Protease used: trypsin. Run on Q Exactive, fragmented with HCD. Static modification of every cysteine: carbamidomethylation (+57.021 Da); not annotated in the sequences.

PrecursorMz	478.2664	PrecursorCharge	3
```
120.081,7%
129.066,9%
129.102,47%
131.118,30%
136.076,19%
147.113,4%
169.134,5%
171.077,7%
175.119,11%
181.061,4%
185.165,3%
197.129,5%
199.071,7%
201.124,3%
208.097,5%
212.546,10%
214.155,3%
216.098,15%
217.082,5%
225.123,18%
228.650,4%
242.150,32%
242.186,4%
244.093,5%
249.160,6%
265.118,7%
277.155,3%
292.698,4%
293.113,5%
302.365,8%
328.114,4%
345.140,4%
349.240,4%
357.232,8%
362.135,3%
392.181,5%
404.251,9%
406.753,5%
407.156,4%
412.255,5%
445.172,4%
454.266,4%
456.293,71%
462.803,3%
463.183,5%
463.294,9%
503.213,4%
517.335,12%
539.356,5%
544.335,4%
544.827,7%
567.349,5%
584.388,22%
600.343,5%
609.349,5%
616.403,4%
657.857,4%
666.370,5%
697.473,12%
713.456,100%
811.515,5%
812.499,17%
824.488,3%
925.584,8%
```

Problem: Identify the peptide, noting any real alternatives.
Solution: TNEYLN[+0.9840]IKPAIR
Probability correct: 0.99

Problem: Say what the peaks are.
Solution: 136.08 is imm(Y); 175.12 is y1; 199.07 is b2-17; 216.10 is b2; 228.65 is y4^2; 292.70 is y5^2; 328.11 is b3-17; 345.14 is b3; 349.24 is y6^2; 392.18 is int(YLN[+0.9840]); 406.75 is y7^2; 407.16 is int(NEY); 454.27 is int(N[+0.9840]IKP); 456.29 is y4; 463.29 is y8^2; 544.83 is y9^2; 584.39 is y5; 600.34 is y10-18^2; 609.35 is y10^2; 657.86 is y11-17^2; 666.37 is y11^2; 697.47 is y6; 812.50 is y7; 925.58 is y8

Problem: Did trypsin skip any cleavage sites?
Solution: No site was missed.

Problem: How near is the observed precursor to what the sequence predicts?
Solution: That is an error of +3.6 ppm, since the calculated m/z is 478.2647.